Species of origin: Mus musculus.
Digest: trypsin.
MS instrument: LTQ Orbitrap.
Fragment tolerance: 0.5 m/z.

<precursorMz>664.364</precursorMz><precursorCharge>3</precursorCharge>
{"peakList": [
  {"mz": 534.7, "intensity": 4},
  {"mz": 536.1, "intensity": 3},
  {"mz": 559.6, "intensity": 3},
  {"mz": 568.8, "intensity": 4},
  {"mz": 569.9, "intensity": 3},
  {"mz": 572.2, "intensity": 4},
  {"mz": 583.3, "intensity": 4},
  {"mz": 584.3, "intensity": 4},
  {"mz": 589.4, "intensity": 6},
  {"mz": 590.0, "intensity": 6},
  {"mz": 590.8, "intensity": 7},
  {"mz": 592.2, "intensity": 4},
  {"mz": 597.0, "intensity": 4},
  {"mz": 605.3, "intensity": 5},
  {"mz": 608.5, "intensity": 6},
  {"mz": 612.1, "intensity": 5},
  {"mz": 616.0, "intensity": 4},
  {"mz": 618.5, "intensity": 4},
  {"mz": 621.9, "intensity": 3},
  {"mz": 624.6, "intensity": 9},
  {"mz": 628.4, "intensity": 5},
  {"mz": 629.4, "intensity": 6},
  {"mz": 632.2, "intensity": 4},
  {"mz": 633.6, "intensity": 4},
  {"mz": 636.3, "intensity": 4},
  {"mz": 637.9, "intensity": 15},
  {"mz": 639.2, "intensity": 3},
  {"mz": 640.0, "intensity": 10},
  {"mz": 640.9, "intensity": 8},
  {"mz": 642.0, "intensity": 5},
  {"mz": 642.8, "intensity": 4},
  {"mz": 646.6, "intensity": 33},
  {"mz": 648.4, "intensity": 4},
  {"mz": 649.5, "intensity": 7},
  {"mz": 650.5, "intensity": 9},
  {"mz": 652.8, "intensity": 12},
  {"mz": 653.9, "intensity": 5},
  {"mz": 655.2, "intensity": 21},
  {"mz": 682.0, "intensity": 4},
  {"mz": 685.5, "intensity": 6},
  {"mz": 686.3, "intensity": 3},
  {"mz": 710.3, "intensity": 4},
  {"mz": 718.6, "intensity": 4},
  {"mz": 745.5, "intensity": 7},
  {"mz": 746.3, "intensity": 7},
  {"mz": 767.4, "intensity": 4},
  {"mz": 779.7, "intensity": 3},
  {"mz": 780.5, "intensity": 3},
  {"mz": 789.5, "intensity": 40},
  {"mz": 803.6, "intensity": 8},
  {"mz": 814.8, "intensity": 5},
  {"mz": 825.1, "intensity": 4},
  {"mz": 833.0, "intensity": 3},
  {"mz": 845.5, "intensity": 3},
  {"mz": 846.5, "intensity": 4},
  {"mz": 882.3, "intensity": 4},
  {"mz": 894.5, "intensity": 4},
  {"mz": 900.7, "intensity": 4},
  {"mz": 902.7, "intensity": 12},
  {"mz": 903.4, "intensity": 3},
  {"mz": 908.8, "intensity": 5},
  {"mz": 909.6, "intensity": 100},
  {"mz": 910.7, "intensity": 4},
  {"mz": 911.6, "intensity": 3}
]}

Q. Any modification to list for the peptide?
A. No, none.

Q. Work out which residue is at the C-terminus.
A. Arginine [R].

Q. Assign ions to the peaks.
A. y6 (685.5), y6 M+1 (686.3)

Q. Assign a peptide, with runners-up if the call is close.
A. GLNISAVRLPREPSNPDR [95%]

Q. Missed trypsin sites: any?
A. 2, C-terminal to R8 and R11.

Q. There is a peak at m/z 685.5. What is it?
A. The ion observed at m/z 685.5 is y6. It represents the last 6 residues (PSNPDR), charge 1+.

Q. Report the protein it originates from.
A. Eukaryotic translation initiation factor 4B (Eif4b, Q8BGD9), residues 118 to 135.

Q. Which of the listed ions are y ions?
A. y6.